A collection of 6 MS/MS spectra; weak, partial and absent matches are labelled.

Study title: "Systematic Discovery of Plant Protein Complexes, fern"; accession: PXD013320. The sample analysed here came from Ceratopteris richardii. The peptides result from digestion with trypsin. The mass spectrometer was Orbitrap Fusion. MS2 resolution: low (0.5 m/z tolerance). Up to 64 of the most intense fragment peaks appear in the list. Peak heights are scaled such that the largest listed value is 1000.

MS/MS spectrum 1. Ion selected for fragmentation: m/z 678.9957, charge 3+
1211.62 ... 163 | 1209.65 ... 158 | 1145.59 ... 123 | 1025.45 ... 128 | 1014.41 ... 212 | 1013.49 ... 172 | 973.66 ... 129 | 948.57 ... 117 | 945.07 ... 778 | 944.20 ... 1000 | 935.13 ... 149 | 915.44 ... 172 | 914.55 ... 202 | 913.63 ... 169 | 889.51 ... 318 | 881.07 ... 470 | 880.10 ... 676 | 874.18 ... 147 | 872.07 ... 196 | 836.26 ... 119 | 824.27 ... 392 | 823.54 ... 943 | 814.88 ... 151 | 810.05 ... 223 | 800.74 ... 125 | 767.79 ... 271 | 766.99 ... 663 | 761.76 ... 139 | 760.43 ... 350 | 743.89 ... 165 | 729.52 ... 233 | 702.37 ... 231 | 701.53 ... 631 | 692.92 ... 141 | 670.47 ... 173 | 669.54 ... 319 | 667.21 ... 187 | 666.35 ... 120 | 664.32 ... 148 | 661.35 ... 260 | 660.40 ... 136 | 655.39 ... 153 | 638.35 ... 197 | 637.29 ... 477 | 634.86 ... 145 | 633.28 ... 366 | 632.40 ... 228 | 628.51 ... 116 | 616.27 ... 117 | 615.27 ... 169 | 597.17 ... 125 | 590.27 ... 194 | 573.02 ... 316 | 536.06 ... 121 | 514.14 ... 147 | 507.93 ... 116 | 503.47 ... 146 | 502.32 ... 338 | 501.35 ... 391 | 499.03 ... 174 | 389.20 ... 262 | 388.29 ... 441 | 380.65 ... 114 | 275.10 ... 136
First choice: LHEDLFEEMEQMLLQK as its M+2 isotope (99%)
Peak annotations:
1211.62 ... 163 (?) | 1209.65 ... 158 (?) | 1145.59 ... 123 (?) | 1025.45 ... 128 (?) | 1014.41 ... 212 (?) | 1013.49 ... 172 (b8) | 973.66 ... 129 (?) | 948.57 ... 117 (?) | 945.07 ... 778 (?) | 944.20 ... 1000 (b15^2) | 935.13 ... 149 (b15-H2O^2) | 915.44 ... 172 (?) | 914.55 ... 202 (?) | 913.63 ... 169 (?) | 889.51 ... 318 (y7) | 881.07 ... 470 (?) | 880.10 ... 676 (b14^2) | 874.18 ... 147 (?) | 872.07 ... 196 (?) | 836.26 ... 119 (?) | 824.27 ... 392 (?) | 823.54 ... 943 (b13^2) | 814.88 ... 151 (?) | 810.05 ... 223 (?) | 800.74 ... 125 (?) | 767.79 ... 271 (?) | 766.99 ... 663 (b12^2) | 761.76 ... 139 (?) | 760.43 ... 350 (y6) | 743.89 ... 165 (?) | 729.52 ... 233 (?) | 702.37 ... 231 (?) | 701.53 ... 631 (b11^2) | 692.92 ... 141 (?) | 670.47 ... 173 (?) | 669.54 ... 319 (?) | 667.21 ... 187 (?) | 666.35 ... 120 (?) | 664.32 ... 148 (?) | 661.35 ... 260 (?) | 660.40 ... 136 (?) | 655.39 ... 153 (?) | 638.35 ... 197 (?) | 637.29 ... 477 (b10^2) | 634.86 ... 145 (?) | 633.28 ... 366 (?) | 632.40 ... 228 (y5) | 628.51 ... 116 (b10-H2O^2) | 616.27 ... 117 (?) | 615.27 ... 169 (?) | 597.17 ... 125 (?) | 590.27 ... 194 (b5-H2O) | 573.02 ... 316 (b9^2) | 536.06 ... 121 (?) | 514.14 ... 147 (?) | 507.93 ... 116 (?) | 503.47 ... 146 (?) | 502.32 ... 338 (?) | 501.35 ... 391 (y4) | 499.03 ... 174 (?) | 389.20 ... 262 (?) | 388.29 ... 441 (y3) | 380.65 ... 114 (?) | 275.10 ... 136 (y2)

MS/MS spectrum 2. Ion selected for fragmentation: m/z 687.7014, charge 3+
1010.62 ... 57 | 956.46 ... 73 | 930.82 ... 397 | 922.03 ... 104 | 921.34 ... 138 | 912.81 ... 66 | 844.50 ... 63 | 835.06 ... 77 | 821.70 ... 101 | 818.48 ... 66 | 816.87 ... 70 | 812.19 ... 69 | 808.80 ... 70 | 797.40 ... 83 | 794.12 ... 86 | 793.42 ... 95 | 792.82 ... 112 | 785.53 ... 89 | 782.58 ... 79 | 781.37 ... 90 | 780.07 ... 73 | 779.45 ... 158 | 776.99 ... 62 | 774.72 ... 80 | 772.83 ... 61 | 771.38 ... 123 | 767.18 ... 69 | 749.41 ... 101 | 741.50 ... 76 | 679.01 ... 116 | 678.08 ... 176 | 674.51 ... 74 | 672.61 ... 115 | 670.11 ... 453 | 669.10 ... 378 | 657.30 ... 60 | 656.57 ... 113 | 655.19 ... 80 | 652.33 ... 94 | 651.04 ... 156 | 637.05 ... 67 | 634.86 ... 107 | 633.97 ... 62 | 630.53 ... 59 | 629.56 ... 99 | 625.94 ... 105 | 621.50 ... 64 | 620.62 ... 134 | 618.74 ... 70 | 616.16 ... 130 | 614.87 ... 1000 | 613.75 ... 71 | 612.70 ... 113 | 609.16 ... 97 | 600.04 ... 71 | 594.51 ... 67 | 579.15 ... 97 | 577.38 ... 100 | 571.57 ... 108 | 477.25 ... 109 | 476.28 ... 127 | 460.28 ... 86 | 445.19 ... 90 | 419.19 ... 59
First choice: SLPFPFEPILGLDGTGPFR as its M+1 isotope (99%)
Peak annotations:
1010.62 ... 57 (?) | 956.46 ... 73 (?) | 930.82 ... 397 (y17^2) | 922.03 ... 104 (?) | 921.34 ... 138 (?) | 912.81 ... 66 (?) | 844.50 ... 63 (y8-H2O) | 835.06 ... 77 (?) | 821.70 ... 101 (b16^2) | 818.48 ... 66 (b7) | 816.87 ... 70 (?) | 812.19 ... 69 (?) | 808.80 ... 70 (?) | 797.40 ... 83 (?) | 794.12 ... 86 (?) | 793.42 ... 95 (?) | 792.82 ... 112 (?) | 785.53 ... 89 (?) | 782.58 ... 79 (?) | 781.37 ... 90 (?) | 780.07 ... 73 (?) | 779.45 ... 158 (?) | 776.99 ... 62 (?) | 774.72 ... 80 (?) | 772.83 ... 61 (?) | 771.38 ... 123 (?) | 767.18 ... 69 (?) | 749.41 ... 101 (y7) | 741.50 ... 76 (?) | 679.01 ... 116 (?) | 678.08 ... 176 (?) | 674.51 ... 74 (?) | 672.61 ... 115 (?) | 670.11 ... 453 (?) | 669.10 ... 378 (?) | 657.30 ... 60 (?) | 656.57 ... 113 (b12^2) | 655.19 ... 80 (?) | 652.33 ... 94 (?) | 651.04 ... 156 (?) | 637.05 ... 67 (?) | 634.86 ... 107 (?) | 633.97 ... 62 (?) | 630.53 ... 59 (?) | 629.56 ... 99 (?) | 625.94 ... 105 (?) | 621.50 ... 64 (?) | 620.62 ... 134 (?) | 618.74 ... 70 (?) | 616.16 ... 130 (?) | 614.87 ... 1000 (?) | 613.75 ... 71 (?) | 612.70 ... 113 (?) | 609.16 ... 97 (?) | 600.04 ... 71 (b11^2) | 594.51 ... 67 (?) | 579.15 ... 97 (?) | 577.38 ... 100 (y5) | 571.57 ... 108 (b10^2) | 477.25 ... 109 (?) | 476.28 ... 127 (y4) | 460.28 ... 86 (y9^2) | 445.19 ... 90 (b4) | 419.19 ... 59 (y3)

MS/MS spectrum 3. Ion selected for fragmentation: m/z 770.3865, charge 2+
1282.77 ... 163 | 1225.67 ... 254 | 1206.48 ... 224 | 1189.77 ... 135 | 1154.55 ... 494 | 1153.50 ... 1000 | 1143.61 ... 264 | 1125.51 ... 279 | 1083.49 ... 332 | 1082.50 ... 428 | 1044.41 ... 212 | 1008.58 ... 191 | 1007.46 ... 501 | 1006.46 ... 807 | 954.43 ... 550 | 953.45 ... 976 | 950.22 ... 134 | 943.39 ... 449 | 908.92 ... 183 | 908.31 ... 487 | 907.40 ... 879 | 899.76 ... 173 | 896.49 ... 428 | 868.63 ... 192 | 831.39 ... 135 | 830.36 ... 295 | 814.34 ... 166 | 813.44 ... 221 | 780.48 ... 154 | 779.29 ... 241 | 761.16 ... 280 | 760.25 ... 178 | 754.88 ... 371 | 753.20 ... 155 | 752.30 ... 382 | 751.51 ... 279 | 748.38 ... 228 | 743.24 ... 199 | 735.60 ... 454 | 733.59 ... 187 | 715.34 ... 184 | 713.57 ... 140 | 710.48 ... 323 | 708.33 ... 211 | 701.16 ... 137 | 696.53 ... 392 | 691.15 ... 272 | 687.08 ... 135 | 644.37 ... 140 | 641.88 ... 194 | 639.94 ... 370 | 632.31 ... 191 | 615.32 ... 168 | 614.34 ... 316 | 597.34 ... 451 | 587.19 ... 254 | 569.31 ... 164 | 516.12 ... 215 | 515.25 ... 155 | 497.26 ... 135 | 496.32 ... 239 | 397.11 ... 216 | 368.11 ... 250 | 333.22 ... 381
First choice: SAVEAEGGEITVAAVH (99%)
Termini: one end was not made by the enzyme
Peak annotations:
1282.77 ... 163 (?) | 1225.67 ... 254 (?) | 1206.48 ... 224 (?) | 1189.77 ... 135 (?) | 1154.55 ... 494 (y12 isotope) | 1153.50 ... 1000 (y12) | 1143.61 ... 264 (b12) | 1125.51 ... 279 (b12-H2O) | 1083.49 ... 332 (y11 isotope) | 1082.50 ... 428 (y11) | 1044.41 ... 212 (b11) | 1008.58 ... 191 (?) | 1007.46 ... 501 (?) | 1006.46 ... 807 (?) | 954.43 ... 550 (y10 isotope) | 953.45 ... 976 (y10) | 950.22 ... 134 (?) | 943.39 ... 449 (b10) | 908.92 ... 183 (?) | 908.31 ... 487 (?) | 907.40 ... 879 (?) | 899.76 ... 173 (?) | 896.49 ... 428 (y9) | 868.63 ... 192 (?) | 831.39 ... 135 (b9 isotope) | 830.36 ... 295 (b9) | 814.34 ... 166 (?) | 813.44 ... 221 (?) | 780.48 ... 154 (?) | 779.29 ... 241 (?) | 761.16 ... 280 (?) | 760.25 ... 178 (?) | 754.88 ... 371 (?) | 753.20 ... 155 (?) | 752.30 ... 382 (?) | 751.51 ... 279 (?) | 748.38 ... 228 (?) | 743.24 ... 199 (?) | 735.60 ... 454 (?) | 733.59 ... 187 (?) | 715.34 ... 184 (?) | 713.57 ... 140 (?) | 710.48 ... 323 (y7) | 708.33 ... 211 (?) | 701.16 ... 137 (b8) | 696.53 ... 392 (?) | 691.15 ... 272 (?) | 687.08 ... 135 (?) | 644.37 ... 140 (b7) | 641.88 ... 194 (y13^2) | 639.94 ... 370 (?) | 632.31 ... 191 (?) | 615.32 ... 168 (?) | 614.34 ... 316 (?) | 597.34 ... 451 (y6) | 587.19 ... 254 (b6) | 569.31 ... 164 (b6-H2O) | 516.12 ... 215 (?) | 515.25 ... 155 (?) | 497.26 ... 135 (?) | 496.32 ... 239 (y5) | 397.11 ... 216 (y4) | 368.11 ... 250 (?) | 333.22 ... 381 (?)

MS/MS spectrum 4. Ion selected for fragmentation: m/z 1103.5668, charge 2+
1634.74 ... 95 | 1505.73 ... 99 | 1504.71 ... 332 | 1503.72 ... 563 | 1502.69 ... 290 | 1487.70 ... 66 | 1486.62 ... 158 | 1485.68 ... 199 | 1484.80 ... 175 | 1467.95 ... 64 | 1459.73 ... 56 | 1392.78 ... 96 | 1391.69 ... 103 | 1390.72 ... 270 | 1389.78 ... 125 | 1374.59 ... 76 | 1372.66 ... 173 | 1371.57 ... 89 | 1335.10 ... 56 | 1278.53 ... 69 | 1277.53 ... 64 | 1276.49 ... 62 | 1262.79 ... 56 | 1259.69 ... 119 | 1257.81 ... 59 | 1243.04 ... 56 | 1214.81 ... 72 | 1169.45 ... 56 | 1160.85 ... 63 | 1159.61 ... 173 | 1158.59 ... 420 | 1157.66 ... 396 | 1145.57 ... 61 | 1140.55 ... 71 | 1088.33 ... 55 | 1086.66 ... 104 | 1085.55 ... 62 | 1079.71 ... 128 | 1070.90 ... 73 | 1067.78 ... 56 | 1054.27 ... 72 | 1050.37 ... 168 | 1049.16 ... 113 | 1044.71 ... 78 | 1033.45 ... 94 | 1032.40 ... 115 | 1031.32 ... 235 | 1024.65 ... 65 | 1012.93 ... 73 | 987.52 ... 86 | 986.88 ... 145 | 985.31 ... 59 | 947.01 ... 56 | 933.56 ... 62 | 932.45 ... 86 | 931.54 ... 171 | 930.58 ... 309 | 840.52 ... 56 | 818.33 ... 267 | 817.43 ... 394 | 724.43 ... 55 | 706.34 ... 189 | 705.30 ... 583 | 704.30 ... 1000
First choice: IQTTEEM(ox)TVGGILLPSSAQSK (90%)
Peak annotations:
1634.74 ... 95 (?) | 1505.73 ... 99 (?) | 1504.71 ... 332 (?) | 1503.72 ... 563 (?) | 1502.69 ... 290 (b14) | 1487.70 ... 66 (?) | 1486.62 ... 158 (b14-NH3 isotope) | 1485.68 ... 199 (b14-NH3) | 1484.80 ... 175 (b14-H2O) | 1467.95 ... 64 (?) | 1459.73 ... 56 (?) | 1392.78 ... 96 (?) | 1391.69 ... 103 (?) | 1390.72 ... 270 (?) | 1389.78 ... 125 (b13) | 1374.59 ... 76 (?) | 1372.66 ... 173 (b13-NH3) | 1371.57 ... 89 (b13-H2O) | 1335.10 ... 56 (?) | 1278.53 ... 69 (?) | 1277.53 ... 64 (?) | 1276.49 ... 62 (b12) | 1262.79 ... 56 (?) | 1259.69 ... 119 (b12-NH3) | 1257.81 ... 59 (?) | 1243.04 ... 56 (?) | 1214.81 ... 72 (?) | 1169.45 ... 56 (?) | 1160.85 ... 63 (?) | 1159.61 ... 173 (?) | 1158.59 ... 420 (?) | 1157.66 ... 396 (y12) | 1145.57 ... 61 (b11-H2O) | 1140.55 ... 71 (y12-NH3) | 1088.33 ... 55 (?) | 1086.66 ... 104 (?) | 1085.55 ... 62 (?) | 1079.71 ... 128 (?) | 1070.90 ... 73 (?) | 1067.78 ... 56 (?) | 1054.27 ... 72 (?) | 1050.37 ... 168 (?) | 1049.16 ... 113 (?) | 1044.71 ... 78 (?) | 1033.45 ... 94 (?) | 1032.40 ... 115 (?) | 1031.32 ... 235 (b9-H2O) | 1024.65 ... 65 (?) | 1012.93 ... 73 (?) | 987.52 ... 86 (?) | 986.88 ... 145 (?) | 985.31 ... 59 (?) | 947.01 ... 56 (?) | 933.56 ... 62 (?) | 932.45 ... 86 (?) | 931.54 ... 171 (y9 isotope) | 930.58 ... 309 (y9) | 840.52 ... 56 (?) | 818.33 ... 267 (y8 isotope) | 817.43 ... 394 (y8) | 724.43 ... 55 (?) | 706.34 ... 189 (?) | 705.30 ... 583 (y7 isotope) | 704.30 ... 1000 (y7)

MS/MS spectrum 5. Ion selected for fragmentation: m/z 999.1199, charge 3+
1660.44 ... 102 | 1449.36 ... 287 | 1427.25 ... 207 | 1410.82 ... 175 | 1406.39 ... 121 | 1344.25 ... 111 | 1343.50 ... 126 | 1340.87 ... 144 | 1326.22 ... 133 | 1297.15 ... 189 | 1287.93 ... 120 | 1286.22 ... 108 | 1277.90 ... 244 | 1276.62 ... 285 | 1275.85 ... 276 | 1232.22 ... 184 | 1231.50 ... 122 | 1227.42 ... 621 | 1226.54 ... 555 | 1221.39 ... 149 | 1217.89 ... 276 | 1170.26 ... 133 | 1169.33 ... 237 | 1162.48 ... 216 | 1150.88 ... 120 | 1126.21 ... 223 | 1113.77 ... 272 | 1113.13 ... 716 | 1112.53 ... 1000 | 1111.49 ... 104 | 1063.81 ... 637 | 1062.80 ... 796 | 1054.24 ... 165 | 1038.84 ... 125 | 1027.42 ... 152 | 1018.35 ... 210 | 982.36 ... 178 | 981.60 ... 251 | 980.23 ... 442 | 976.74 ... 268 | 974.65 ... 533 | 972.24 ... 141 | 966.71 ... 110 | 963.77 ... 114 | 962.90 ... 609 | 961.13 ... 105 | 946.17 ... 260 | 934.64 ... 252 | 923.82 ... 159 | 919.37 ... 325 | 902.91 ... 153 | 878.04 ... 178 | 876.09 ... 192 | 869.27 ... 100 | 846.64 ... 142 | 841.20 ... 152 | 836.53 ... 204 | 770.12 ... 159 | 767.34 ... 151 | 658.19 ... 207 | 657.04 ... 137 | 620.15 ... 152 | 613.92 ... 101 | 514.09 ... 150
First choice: PSEEVDIVAESSAQQQHAEESAHEETR as its M+2 isotope (99%)
Peak annotations:
1660.44 ... 102 (?) | 1449.36 ... 287 (?) | 1427.25 ... 207 (?) | 1410.82 ... 175 (?) | 1406.39 ... 121 (?) | 1344.25 ... 111 (?) | 1343.50 ... 126 (?) | 1340.87 ... 144 (y24^2) | 1326.22 ... 133 (?) | 1297.15 ... 189 (?) | 1287.93 ... 120 (?) | 1286.22 ... 108 (b24-H2O^2) | 1277.90 ... 244 (?) | 1276.62 ... 285 (?) | 1275.85 ... 276 (?) | 1232.22 ... 184 (?) | 1231.50 ... 122 (?) | 1227.42 ... 621 (?) | 1226.54 ... 555 (y22^2) | 1221.39 ... 149 (?) | 1217.89 ... 276 (?) | 1170.26 ... 133 (?) | 1169.33 ... 237 (y21^2) | 1162.48 ... 216 (b22^2) | 1150.88 ... 120 (?) | 1126.21 ... 223 (?) | 1113.77 ... 272 (?) | 1113.13 ... 716 (?) | 1112.53 ... 1000 (y20^2) | 1111.49 ... 104 (?) | 1063.81 ... 637 (?) | 1062.80 ... 796 (y19^2) | 1054.24 ... 165 (?) | 1038.84 ... 125 (?) | 1027.42 ... 152 (y18^2) | 1018.35 ... 210 (b19^2 or y18-H2O^2) | 982.36 ... 178 (?) | 981.60 ... 251 (?) | 980.23 ... 442 (?) | 976.74 ... 268 (?) | 974.65 ... 533 (?) | 972.24 ... 141 (?) | 966.71 ... 110 (?) | 963.77 ... 114 (?) | 962.90 ... 609 (y17^2) | 961.13 ... 105 (?) | 946.17 ... 260 (?) | 934.64 ... 252 (?) | 923.82 ... 159 (?) | 919.37 ... 325 (y16^2) | 902.91 ... 153 (?) | 878.04 ... 178 (?) | 876.09 ... 192 (y15^2) | 869.27 ... 100 (b8) | 846.64 ... 142 (?) | 841.20 ... 152 (?) | 836.53 ... 204 (?) | 770.12 ... 159 (?) | 767.34 ... 151 (?) | 658.19 ... 207 (b13^2) | 657.04 ... 137 (?) | 620.15 ... 152 (?) | 613.92 ... 101 (?) | 514.09 ... 150 (?)

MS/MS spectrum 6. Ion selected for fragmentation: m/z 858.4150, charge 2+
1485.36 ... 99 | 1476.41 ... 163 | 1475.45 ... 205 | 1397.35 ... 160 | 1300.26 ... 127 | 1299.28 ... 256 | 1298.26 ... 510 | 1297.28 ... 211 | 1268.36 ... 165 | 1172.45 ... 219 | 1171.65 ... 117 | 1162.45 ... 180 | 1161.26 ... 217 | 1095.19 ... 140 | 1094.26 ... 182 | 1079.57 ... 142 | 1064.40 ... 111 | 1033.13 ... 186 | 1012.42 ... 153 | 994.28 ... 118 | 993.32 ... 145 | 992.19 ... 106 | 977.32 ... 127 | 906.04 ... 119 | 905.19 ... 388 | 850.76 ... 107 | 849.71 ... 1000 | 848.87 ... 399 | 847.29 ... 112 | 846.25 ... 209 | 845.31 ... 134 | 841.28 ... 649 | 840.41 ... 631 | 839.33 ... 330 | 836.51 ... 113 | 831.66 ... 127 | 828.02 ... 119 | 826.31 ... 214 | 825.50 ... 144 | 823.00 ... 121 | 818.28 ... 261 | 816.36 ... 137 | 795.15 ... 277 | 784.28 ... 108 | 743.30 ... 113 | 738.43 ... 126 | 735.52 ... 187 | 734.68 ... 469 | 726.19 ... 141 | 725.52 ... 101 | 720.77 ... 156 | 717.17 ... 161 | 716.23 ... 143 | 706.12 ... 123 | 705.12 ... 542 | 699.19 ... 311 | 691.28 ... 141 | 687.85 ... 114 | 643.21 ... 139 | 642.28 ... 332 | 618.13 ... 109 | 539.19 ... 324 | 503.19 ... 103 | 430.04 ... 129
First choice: FVAVGM(ox)TFENTAGPEK as its M+2 isotope (55%); alternatively FVAVGM(ox)TFEN(deam)TAGPEK as its M+1 isotope (40%)
The extra dalton could be deamidation or an isotope peak.
Peak annotations under the best match:
1485.36 ... 99 (?) | 1476.41 ... 163 (?) | 1475.45 ... 205 (?) | 1397.35 ... 160 (?) | 1300.26 ... 127 (?) | 1299.28 ... 256 (?) | 1298.26 ... 510 (?) | 1297.28 ... 211 (?) | 1268.36 ... 165 (?) | 1172.45 ... 219 (?) | 1171.65 ... 117 (?) | 1162.45 ... 180 (?) | 1161.26 ... 217 (?) | 1095.19 ... 140 (?) | 1094.26 ... 182 (?) | 1079.57 ... 142 (?) | 1064.40 ... 111 (?) | 1033.13 ... 186 (?) | 1012.42 ... 153 (?) | 994.28 ... 118 (?) | 993.32 ... 145 (?) | 992.19 ... 106 (?) | 977.32 ... 127 (?) | 906.04 ... 119 (?) | 905.19 ... 388 (?) | 850.76 ... 107 (?) | 849.71 ... 1000 (?) | 848.87 ... 399 (p-H2O^2) | 847.29 ... 112 (?) | 846.25 ... 209 (?) | 845.31 ... 134 (y8) | 841.28 ... 649 (?) | 840.41 ... 631 (?) | 839.33 ... 330 (?) | 836.51 ... 113 (?) | 831.66 ... 127 (?) | 828.02 ... 119 (?) | 826.31 ... 214 (?) | 825.50 ... 144 (?) | 823.00 ... 121 (?) | 818.28 ... 261 (?) | 816.36 ... 137 (?) | 795.15 ... 277 (?) | 784.28 ... 108 (?) | 743.30 ... 113 (?) | 738.43 ... 126 (?) | 735.52 ... 187 (?) | 734.68 ... 469 (y14^2) | 726.19 ... 141 (?) | 725.52 ... 101 (?) | 720.77 ... 156 (?) | 717.17 ... 161 (?) | 716.23 ... 143 (y7) | 706.12 ... 123 (?) | 705.12 ... 542 (?) | 699.19 ... 311 (y13^2) | 691.28 ... 141 (?) | 687.85 ... 114 (?) | 643.21 ... 139 (?) | 642.28 ... 332 (?) | 618.13 ... 109 (?) | 539.19 ... 324 (?) | 503.19 ... 103 (?) | 430.04 ... 129 (y4)